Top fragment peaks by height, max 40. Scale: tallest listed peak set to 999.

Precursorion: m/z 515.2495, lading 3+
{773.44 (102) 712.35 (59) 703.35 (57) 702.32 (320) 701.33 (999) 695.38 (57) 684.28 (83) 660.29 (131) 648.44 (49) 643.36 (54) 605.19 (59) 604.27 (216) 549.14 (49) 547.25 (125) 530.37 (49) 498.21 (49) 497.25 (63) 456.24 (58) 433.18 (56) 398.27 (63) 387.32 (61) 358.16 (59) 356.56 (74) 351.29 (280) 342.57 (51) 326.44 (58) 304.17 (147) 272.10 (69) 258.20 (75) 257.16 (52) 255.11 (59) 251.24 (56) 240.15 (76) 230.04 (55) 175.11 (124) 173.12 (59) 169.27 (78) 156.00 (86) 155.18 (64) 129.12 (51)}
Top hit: LGDTQQSIPGNEER (confidence 0.99)
Modifications: none; Formula: C62H102N20O26; Calculated mass: 1542.7274 Da; Precursor error: -0.5 ppm; Intensity explained: 63%; Cleavages seen: 8 of 13; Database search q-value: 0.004; Species: Homo sapiens; Observed mass: 1542.727 Da
Explained peaks: 175.11 = y1 | 258.20 = a3 | 304.17 = y2 | 351.29 = y6++ | 387.32 = b4 | 433.18 = y3 | 497.25 = b5-H2O | 547.25 = y4 | 604.27 = y5 | 605.19 = y5 isotope | 643.36 = b6 | 684.28 = y6-NH3 | 701.33 = y6 | 702.32 = y6 isotope | 712.35 = b7-H2O

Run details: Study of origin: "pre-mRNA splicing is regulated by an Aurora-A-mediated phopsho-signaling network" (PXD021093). Species sampled: Homo sapiens. Affinity purification–mass spectrometry was used to find proteins associated with the Aurora-A kinase in mitotically arrested human osteosarcoma cells. GFP-Aurora-A pull-downs from stably expressing U2OS cells were compared with anti-GFP pull-downs from wild-type U2OS cells as a control for non-specific binding, in biological triplicates injected in two fractions. Recorded for this sample: strain: U2OS; material: whole cell extract; treatment: paclitaxel (mitotic arrest); dose: 1 µg/ml; time: 18 h; extract: anti-GFP affinity purification, on-bead digest. Protein digestion was performed with trypsin. The data come from Orbitrap Fusion. Fragment masses are of low resolution, good to about 0.5 m/z.